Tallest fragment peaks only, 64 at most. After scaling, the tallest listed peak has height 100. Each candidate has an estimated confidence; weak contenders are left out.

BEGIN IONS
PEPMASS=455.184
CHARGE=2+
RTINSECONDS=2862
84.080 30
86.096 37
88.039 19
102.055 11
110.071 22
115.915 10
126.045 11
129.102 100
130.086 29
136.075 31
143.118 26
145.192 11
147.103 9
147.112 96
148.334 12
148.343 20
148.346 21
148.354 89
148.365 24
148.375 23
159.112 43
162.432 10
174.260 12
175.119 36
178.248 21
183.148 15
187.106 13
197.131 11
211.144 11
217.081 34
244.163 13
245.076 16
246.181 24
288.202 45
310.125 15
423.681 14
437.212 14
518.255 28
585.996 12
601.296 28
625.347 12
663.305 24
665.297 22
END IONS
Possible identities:
#1 DEM[Oxidation]DDLR, probability 0.98
Molecular formula: C34H56N10O17S; Calculated monoisotopic mass: 908.3546 Da; Bond coverage: 4 of 6; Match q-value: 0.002; Order not fixed by the main ion series: D1-E2
Labelled peaks: 175.119 = y1, 288.202 = y2, 518.255 = y4, 665.297 = y5, 245.076 = b2, 601.296 = y5-CH4SO, 88.039 = a1, 217.081 = a2, 86.096 = imm. L/I, 102.055 = imm. E

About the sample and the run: Experimental condition: organism: Saccharomyces cerevisiae. Proteolysis was carried out with trypsin. Fragmentation = HCD.